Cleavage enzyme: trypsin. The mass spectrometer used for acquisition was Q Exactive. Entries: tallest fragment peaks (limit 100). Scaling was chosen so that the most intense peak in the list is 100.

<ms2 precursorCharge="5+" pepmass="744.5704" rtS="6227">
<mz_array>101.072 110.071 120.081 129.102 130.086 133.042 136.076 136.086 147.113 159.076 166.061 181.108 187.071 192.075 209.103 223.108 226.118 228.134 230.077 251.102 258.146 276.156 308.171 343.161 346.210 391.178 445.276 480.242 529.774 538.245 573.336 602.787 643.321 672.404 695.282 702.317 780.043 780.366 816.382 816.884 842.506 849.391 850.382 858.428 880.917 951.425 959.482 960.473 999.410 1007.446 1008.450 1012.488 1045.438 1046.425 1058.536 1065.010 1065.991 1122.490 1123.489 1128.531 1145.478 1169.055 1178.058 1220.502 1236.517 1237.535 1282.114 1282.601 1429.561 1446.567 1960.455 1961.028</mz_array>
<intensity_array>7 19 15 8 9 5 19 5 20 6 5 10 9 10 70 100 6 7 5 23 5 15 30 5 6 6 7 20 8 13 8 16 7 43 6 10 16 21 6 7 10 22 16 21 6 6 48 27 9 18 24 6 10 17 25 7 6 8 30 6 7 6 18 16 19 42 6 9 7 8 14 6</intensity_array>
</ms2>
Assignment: not identified
Observed mass: 3717.816 Da